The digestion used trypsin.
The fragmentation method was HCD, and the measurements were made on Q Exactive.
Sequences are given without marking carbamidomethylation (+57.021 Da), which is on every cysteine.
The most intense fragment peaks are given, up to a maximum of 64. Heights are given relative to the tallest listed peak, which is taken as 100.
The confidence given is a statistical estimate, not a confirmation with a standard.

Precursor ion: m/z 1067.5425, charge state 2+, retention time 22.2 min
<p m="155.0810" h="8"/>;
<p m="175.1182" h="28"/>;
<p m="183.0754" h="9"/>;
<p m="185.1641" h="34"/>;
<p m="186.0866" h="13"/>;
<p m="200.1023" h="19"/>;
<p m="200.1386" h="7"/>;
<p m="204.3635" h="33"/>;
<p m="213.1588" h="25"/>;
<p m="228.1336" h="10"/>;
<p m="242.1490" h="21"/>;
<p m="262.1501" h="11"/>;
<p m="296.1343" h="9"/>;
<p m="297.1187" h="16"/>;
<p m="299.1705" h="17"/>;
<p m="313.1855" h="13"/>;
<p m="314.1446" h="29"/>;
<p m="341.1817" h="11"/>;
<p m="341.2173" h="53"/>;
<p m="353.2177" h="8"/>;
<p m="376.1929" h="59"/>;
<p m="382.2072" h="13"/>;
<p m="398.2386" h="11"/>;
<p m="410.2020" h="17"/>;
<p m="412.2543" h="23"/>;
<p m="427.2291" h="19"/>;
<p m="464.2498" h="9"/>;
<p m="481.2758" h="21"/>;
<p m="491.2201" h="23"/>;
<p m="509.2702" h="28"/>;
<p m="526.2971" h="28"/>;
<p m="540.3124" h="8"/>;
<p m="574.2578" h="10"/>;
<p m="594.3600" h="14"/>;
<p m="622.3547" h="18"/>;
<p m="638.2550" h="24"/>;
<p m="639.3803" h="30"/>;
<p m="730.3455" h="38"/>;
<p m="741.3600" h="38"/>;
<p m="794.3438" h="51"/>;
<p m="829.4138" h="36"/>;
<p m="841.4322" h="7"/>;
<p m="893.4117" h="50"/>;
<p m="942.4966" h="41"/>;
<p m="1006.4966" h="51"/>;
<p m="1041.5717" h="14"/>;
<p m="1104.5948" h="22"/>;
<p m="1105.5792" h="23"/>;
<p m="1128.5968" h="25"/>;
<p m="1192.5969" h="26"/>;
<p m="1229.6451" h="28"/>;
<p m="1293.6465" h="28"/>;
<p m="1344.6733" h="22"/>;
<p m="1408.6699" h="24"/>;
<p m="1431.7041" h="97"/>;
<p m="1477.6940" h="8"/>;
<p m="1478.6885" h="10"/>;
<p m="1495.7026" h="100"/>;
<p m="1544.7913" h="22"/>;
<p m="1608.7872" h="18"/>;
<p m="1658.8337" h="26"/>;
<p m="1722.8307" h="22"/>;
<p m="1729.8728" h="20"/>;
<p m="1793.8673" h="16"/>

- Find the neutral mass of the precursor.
  Computed: 2133.070 Da. Method: (m/z − 1.00728) × 2.

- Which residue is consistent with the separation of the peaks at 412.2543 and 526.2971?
  Measured gap 114.0428 versus residue mass 114.0429: a match to asparagine (N).

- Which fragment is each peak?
  y1 +R (175.12), y2 +S (262.15), y3 +N (376.19), y4 +D (491.22), y5 +M(+15.99) (638.26), y6 +K(+27.99) (794.34), y7 +V (893.41), y8 +I (1006.50), y10 +SV (1192.60), y11 +T (1293.65), y12 +D (1408.67), y13 +S (1495.70), y14 +I (1608.79), y15 +N (1722.83), y16 +A (1793.87), b2 +VL (213.16), b3 +Q (341.22), b4 +A (412.25), b5 +N (526.30), b6 +I (639.38), b8 +SD (841.43), b11 +TSV (1128.60), y5-CH4SO (574.26), y6-CH4SO (730.35), y7-CH4SO (829.41), y8-CH4SO (942.50), y9-CH4SO (1041.57), y11-CH4SO (1229.65), y12-CH4SO (1344.67), y13-CH4SO (1431.70), y13-H2O (1477.69), y13-NH3 (1478.69), y14-CH4SO (1544.79), y15-CH4SO (1658.83), y16-CH4SO (1729.87), b5-NH3 (509.27), b6-NH3 (622.35), a2 (185.16), internal AN (186.09), internal QA (200.10), internal NI-CO (200.14), internal NI (228.13), internal LQ (242.15), internal ANI (299.17), internal LQA (313.19), internal QAN (314.14), internal LQAN (427.23)

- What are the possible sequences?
  VLQANISDTSVIVK(+27.99)M(+15.99)DNSR - 90%